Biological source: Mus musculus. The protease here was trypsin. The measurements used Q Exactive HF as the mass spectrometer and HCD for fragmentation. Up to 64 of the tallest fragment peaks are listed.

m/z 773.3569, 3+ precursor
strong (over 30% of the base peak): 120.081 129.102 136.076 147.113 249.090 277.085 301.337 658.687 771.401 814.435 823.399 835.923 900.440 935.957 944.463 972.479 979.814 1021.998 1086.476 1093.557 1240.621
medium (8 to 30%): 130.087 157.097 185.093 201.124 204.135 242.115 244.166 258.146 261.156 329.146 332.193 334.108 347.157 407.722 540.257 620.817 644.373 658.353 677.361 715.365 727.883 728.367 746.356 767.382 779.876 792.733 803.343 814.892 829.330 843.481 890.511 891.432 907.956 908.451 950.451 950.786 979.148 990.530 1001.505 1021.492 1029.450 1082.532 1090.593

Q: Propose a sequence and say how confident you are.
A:
#1 M[+15.9949]EGNAEESTLFCFAVRGQAGGK | 0.99

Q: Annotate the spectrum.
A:
y1	147.113
y2	204.135
y3	261.156
y4	332.193
y9	843.481
y11	1093.557
y12	1240.621
y12++	620.817
y13++	677.361
y14++	727.883
y15++	771.401
y16++	835.923
y17++	900.440
y18++	935.957
y20++	1021.492
b2	277.085
b3	334.108
b19++	1029.450
b21++	1086.476
y1-H2O	129.102
y1-NH3	130.087
y17-H2O++	891.432
a2	249.090
immonium F	120.081
y20++ M+1	1021.998

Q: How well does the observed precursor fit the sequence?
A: The error is +0.9 ppm, given a calculated m/z of 773.3562.

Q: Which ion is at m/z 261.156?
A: The peak at m/z 261.156 is assigned to y3, which represents the last 3 residues (GGK), charge 1+.